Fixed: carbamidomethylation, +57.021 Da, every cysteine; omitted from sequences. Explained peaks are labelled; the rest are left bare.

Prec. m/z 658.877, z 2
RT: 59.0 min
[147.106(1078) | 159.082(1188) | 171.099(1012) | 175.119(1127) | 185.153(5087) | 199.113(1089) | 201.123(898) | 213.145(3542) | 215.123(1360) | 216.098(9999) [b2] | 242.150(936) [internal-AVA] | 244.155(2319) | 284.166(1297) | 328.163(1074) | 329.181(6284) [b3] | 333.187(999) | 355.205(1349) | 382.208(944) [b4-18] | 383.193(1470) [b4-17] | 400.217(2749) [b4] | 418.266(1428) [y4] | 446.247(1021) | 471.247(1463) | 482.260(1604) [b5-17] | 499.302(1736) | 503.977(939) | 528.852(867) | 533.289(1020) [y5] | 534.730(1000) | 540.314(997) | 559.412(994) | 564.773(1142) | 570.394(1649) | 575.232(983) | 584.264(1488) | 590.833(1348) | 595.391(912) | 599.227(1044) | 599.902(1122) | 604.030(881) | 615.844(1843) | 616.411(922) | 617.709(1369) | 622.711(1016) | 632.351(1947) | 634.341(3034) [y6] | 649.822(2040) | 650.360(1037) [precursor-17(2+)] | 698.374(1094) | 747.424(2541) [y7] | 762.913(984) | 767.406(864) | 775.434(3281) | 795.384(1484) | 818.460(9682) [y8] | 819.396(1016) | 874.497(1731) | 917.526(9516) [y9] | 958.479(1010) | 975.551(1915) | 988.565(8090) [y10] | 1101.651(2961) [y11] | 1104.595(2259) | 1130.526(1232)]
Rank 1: TNLAVALTDLGTK 0.99
Elemental formula: C57H101N15O20
Calculated monoisotopic mass: 1315.7347 Da
Intensity explained: 48%
Bond coverage: 8 of 12
Source protein: Probable UDP-N-acetylglucosamine--peptide N-acetylglucosaminyltransferase SPINDLY (TGME49_273500, A0A125YQJ1)
Protein positions: 244-256
Protein's organism: Toxoplasma gondii
Observed mass: 1315.739 Da
Order not fixed by the main ion series: T1-N2, L10-K13

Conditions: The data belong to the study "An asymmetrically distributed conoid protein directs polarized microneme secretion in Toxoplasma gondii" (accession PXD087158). The sample analysed here came from Toxoplasma gondii ME49. Proximity-labelling proteomics in Toxoplasma gondii to map protein neighbourhoods of the inner conoid. CF5-TurboID samples were compared with cytosolic TurboID controls, and N- and C-terminal ICAT TurboID fusions were compared with matching controls, with two to three biological replicates each. Protease for the digest: trypsin.